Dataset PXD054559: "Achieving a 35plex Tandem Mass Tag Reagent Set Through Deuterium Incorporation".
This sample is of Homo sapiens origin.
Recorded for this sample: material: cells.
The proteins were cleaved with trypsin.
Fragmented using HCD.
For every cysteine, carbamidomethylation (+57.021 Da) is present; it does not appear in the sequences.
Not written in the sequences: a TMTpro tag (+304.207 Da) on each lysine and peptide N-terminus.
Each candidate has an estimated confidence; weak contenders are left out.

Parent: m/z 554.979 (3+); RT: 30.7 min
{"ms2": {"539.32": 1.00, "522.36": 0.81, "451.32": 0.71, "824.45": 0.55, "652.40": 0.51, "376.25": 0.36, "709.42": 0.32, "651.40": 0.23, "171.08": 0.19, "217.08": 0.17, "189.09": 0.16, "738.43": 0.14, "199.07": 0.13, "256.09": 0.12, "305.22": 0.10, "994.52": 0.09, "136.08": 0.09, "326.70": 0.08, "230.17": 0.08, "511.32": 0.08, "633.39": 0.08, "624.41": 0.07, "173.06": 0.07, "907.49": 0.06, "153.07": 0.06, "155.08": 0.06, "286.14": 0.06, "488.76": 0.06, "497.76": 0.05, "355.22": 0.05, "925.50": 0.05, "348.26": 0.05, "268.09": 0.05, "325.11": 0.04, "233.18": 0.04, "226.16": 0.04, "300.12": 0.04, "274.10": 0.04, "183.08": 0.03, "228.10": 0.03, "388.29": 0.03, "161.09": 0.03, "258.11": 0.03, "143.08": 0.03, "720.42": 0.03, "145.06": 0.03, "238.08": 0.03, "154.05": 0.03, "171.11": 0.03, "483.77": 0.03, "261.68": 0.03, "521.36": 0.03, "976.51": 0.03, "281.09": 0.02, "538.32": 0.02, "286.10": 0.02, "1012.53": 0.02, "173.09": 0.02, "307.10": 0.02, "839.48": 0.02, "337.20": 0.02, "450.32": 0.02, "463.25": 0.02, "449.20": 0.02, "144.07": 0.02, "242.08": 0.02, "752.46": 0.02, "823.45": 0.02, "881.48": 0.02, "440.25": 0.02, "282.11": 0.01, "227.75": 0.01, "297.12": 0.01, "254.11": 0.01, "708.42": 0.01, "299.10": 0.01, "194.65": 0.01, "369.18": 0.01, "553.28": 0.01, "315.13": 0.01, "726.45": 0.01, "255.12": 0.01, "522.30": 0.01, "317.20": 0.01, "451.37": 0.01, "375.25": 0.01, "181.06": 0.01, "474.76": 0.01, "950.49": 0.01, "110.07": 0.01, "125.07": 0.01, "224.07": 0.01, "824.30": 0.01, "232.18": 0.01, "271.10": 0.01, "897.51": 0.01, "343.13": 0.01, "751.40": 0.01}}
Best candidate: AYLGDTSEAK (high)
Modified residues: only the fixed ones; Elemental formula: C61[13C]14H121N13[15N]4O24; Explained intensity: 81%; Order taken from the database: none
Peak assignments: Imm-Y = 136.08, internal GD-CO = 145.06, internal TS-CO = 161.09, internal TS-H2O = 171.08, internal LG = 171.11, internal GD = 173.06, internal TS = 189.09, internal DT-H2O = 199.07, internal DT = 217.08, y1++ = 226.16, internal GDT-H2O = 256.09, y2++ = 261.68, internal GDT = 274.10, internal LGD = 286.14, tag ion = 305.22, y3-H2O++ = 317.20, a1 = 348.26, b1 = 376.25, internal YLGD = 449.20, y1 = 451.32, a2 = 511.32, y2 = 522.36, b2 = 539.32, a3 = 624.41, y3-H2O = 633.39, y3 = 651.40, b3 = 652.40, b4 = 709.42, y4-H2O = 720.42, y4 = 738.43, b5 = 824.45, y5 = 839.48, a6 = 897.51, b6-H2O = 907.49, b6 = 925.50, b7-H2O = 994.52, b7 = 1012.53